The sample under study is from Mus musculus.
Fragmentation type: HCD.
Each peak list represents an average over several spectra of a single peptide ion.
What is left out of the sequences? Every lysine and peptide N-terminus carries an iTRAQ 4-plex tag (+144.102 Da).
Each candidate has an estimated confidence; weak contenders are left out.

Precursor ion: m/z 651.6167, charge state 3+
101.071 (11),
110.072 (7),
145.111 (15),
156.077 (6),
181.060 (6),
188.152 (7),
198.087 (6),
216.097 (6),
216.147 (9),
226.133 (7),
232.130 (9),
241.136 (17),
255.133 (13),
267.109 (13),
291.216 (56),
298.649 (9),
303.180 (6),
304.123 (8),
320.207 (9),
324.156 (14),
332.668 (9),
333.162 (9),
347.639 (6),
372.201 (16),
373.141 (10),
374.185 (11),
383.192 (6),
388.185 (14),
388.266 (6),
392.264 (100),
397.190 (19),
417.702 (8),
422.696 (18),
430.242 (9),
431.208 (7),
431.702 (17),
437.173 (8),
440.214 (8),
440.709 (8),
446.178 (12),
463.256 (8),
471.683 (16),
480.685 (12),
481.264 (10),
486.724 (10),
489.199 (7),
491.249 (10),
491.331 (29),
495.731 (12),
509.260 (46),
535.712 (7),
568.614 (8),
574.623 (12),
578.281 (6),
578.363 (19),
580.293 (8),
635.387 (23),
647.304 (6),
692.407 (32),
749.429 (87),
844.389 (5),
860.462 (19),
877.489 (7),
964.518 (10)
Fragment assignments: 101.071 immonium Q | 110.072 immonium H | 145.111 intact tag | 188.152 a1 | 198.087 internal-QS-H2O | 216.097 internal-QS | 216.147 b1 | 255.133 b4-H3PO4^2+ | 291.216 y1 | 298.649 b5-H3PO4^2+ | 303.180 b2 | 304.123 b4^2+ | 347.639 b5^2+ | 372.201 b3-H3PO4 | 392.264 y2 | 430.242 y8-H2O^2+ | 446.178 b7-H3PO4^2+ | 491.331 y3 | 509.260 b4-H3PO4 | 578.363 y4 | 635.387 y5 | 692.407 y6 | 749.429 y7 | 860.462 y8-NH3 | 877.489 y8 | 964.518 y9
Peptide: ASS(+79.97)HSS(+79.97)QSQGGGSVTK
How sure: 0.85
Close rivals: ASS(+79.97)HS(+79.97)SQSQGGGSVTK (prob. 0.05)
Share of listed intensity explained: 60% | Organism: Mus musculus | Stretches of unproven order: S3-H4, S6-Q7